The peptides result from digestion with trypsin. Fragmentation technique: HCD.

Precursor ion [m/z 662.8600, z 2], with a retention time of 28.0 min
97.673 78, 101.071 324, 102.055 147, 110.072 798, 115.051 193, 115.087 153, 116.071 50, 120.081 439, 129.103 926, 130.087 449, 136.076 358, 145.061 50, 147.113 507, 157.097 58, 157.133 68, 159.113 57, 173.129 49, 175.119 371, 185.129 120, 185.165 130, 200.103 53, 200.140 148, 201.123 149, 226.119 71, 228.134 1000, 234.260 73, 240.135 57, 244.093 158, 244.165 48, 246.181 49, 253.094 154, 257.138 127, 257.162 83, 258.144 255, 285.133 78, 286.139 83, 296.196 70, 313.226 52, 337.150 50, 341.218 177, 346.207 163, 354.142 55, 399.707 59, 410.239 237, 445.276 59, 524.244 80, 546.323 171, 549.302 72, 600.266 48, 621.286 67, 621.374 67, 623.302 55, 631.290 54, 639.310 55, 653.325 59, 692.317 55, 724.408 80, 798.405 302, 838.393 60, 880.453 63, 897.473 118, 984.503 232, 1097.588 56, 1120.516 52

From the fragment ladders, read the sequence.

In neutral form, the 2+ precursor at m/z 662.8600 has a mass of 1323.705 Da.

y series (read from the C-terminus; start 19.018, water plus a proton):
y1 147.113: +128.095 = K
y3 346.207: +199.094 = a gap, perhaps A + Q
y4 445.276: +99.069 = V
y5 546.323: +101.047 = T
y7 798.405: +252.082 = a gap, perhaps D + H
y8 897.473: +99.068 = V
y9 984.503: +87.030 = S
y10 1097.588: +113.085 = L/I
Going from the last y ion to the whole peptide (MH+): 227.12 = a gap, perhaps A + R, or L/I + N, or Q + V

b ladder as read from the N-terminus, with a proton (1.007) as the base:
b 115.051: +114.044 = a mass that would fit N, or G + G
b 228.134: +113.083 = L/I
b 341.218: +113.084 = L/I
b 880.453: +539.235 = residues not identified by this step

Partial sequence: [114.044]LLSV[252.082]TV[199.094]K. Read L as L or I.

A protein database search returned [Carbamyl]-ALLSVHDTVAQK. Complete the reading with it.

The gap of 114.044 is [Carbamyl]-A, calculated 114.043.
The gap of 252.082 is HD, calculated 252.086.
The gap of 199.094 is AQ, calculated 199.096.
The whole peptide comes to 1323.715 Da, against 1323.705 measured.

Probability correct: 90%
Matched peaks: 101.071 -> imm. Q; 110.072 -> imm. H; 115.051 -> b1; 129.103 -> y1-H2O; 130.087 -> y1-NH3; 147.113 -> y1; 173.129 -> internal-LS-CO; 200.103 -> internal-AQ; 200.140 -> a2; 201.123 -> internal-LS; 228.134 -> b2; 253.094 -> internal-HD; 257.162 -> y2-H2O; 258.144 -> y2-NH3; 313.226 -> a3; 341.218 -> b3; 346.207 -> y3; 354.142 -> internal-HDT; 399.707 -> y7 2+; 410.239 -> b4-H2O; 445.276 -> y4; 546.323 -> y5; 549.302 -> y10 2+; 798.405 -> y7; 880.453 -> b8; 897.473 -> y8; 984.503 -> y9; 1097.588 -> y10